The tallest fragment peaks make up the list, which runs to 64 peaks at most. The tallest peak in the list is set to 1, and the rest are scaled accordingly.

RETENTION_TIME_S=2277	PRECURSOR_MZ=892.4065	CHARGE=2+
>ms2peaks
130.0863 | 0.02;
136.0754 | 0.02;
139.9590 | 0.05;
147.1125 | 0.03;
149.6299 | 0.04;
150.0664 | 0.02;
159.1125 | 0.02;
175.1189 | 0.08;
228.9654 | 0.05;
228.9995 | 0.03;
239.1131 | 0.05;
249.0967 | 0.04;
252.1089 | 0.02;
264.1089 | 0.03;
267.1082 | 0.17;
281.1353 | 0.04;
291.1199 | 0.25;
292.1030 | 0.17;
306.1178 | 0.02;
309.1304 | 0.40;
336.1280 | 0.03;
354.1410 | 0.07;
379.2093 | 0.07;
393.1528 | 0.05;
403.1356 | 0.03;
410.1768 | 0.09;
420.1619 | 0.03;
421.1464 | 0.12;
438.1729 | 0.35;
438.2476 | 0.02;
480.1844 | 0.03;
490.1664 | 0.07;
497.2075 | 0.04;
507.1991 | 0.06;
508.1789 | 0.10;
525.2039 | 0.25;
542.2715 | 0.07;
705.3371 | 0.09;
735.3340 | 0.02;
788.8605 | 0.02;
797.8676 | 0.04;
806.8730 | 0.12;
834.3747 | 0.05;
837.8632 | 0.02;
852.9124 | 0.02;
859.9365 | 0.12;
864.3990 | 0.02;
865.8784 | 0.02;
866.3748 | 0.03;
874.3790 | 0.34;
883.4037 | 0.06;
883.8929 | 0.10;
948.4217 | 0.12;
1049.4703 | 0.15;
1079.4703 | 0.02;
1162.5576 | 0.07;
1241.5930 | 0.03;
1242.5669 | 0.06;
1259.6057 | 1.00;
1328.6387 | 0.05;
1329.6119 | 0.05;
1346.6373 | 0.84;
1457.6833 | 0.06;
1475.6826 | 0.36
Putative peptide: GNHESPLTNEYYGFR
Reliability: secure
Modified residues: none; Formula: C79H110N22O26; Monoisotopic mass: 1782.7962 Da; Error: +1.3 ppm; Explained intensity: 82%; Bond coverage: 12 of 14; Order taken from the database: G1-N2, G13-F14
Assigned peaks: y1 (175.1189), y3 (379.2093), y4 (542.2715), y5 (705.3371), y6 (834.3747), y7 (948.4217), y8 (1049.4703), y9 (1162.5576), y10 (1259.6057), y11 (1346.6373), y12 (1475.6826), y13^2+ (806.8730), b3 (309.1304), b4 (438.1729), b5 (525.2039), b10 (1079.4703), y10-H2O (1241.5930), y11-H2O (1328.6387), y11-NH3 (1329.6119), y13-H2O^2+ (797.8676), b3-H2O (291.1199), b3-NH3 (292.1030), b4-H2O (420.1619), b4-NH3 (421.1464), b5-H2O (507.1991), b5-NH3 (508.1789), a3 (281.1353), a4 (410.1768), a5 (497.2075), precursor-H2O^2+ (883.4037), precursor-NH3^2+ (883.8929), internal HE-CO (239.1131), internal HE-H2O (249.0967), internal NH (252.1089), internal HE (267.1082), internal HES-H2O (336.1280), internal HES (354.1410), Y immonium (136.0754)

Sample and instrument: The sample: organism: Metallosphaera javensis and Candidatus Micrarchaeota ARM-1; material: whole cells; treatment: co-culture with symbiont ARM-1. Proteins were proteolysed with trypsin. MS/MS on Orbitrap Exploris 480, fragmentation by HCD.